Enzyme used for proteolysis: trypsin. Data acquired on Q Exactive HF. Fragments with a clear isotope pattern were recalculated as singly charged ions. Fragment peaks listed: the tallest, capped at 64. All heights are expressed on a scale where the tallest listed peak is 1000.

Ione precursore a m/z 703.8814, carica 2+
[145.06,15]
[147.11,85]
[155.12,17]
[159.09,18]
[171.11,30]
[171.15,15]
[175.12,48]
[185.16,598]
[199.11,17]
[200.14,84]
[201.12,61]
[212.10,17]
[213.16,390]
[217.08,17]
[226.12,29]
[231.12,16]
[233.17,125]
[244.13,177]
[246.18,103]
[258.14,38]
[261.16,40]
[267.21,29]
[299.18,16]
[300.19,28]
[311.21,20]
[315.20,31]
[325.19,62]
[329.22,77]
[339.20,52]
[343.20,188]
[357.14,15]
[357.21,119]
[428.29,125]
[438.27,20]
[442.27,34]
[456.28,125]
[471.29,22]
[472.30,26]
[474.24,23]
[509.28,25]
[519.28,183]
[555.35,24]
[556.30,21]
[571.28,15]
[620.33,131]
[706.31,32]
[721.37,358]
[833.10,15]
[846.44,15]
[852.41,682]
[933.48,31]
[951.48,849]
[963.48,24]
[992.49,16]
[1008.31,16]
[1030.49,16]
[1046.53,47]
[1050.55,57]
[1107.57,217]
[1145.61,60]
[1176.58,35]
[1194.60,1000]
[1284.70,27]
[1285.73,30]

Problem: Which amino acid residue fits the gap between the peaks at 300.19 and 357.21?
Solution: The match is glycine (G): gap 57.02, residue mass 57.02.

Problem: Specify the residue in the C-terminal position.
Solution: K (lysine).

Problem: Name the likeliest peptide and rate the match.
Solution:
- VLSGVVMTTGTDVK (99%)

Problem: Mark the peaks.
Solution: y12 1194.60, y9 951.48, y8 852.41, a2 185.16, b2 213.16, y7 721.37, y11 1107.57, y3-H2O 343.20, y5 519.28, int SGV 244.13, y6 620.33, b5 456.28, a5 428.29, b4 357.21, y2 246.18, y1 147.11, a4 329.22, int LS 201.12, y10 1050.55, b4-H2O 339.20, int LSG 258.14, y12-H2O 1176.58, y9-H2O 933.48, int SGV-H2O 226.12, b3 300.19, b6 555.35, b5-H2O 438.27, int TD 217.08, int VM 231.12, int SG 145.06

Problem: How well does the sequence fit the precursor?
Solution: The theoretical value, m/z 703.8816, yields a relative error of -0.3 ppm.

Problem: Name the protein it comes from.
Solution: Double-stranded RNA-specific editase 1 (Adarb1, Q91ZS8), residues 351 to 364.